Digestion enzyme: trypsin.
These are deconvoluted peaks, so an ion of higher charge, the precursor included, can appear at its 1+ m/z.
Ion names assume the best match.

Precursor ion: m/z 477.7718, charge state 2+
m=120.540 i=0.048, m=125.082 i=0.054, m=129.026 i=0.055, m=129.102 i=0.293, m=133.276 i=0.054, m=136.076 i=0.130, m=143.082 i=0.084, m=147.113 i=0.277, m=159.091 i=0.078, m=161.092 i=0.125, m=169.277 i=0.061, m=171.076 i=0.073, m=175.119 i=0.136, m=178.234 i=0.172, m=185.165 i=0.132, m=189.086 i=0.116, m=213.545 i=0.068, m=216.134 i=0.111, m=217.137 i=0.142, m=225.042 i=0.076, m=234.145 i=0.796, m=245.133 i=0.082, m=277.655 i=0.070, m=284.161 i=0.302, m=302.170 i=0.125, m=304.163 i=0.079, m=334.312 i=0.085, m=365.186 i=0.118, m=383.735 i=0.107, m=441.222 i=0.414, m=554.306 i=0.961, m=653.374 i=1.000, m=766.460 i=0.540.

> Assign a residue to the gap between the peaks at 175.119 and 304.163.
The residue matching the gap of 129.044 is glutamate (E), residue mass 129.043.

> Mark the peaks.
161.092 [a2] | 171.076 [b2-H2O] | 175.119 [y1] | 189.086 [b2] | 277.655 [y4^2+] | 284.161 [b3-H2O] | 302.170 [b3] | 304.163 [y2] | 383.735 [y6^2+] | 441.222 [y3] | 554.306 [y4] | 653.374 [y5] | 766.460 [y6]

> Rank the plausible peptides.
STLVIHER [0.99]

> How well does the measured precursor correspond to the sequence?
Theoretical m/z 477.7720; mass error -0.4 ppm.

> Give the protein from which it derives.
Zinc finger protein ZFP2-like isoform X1 (LOC126911561, A0A9R0DXN1, Spodoptera frugiperda), residues 471 to 478; it is shared, with other genes numbering 2.

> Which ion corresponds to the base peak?
For m/z 653.374, the assignment is y5: the last 5 residues (VIHER), charge 1+.

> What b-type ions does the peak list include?
b2 and b3.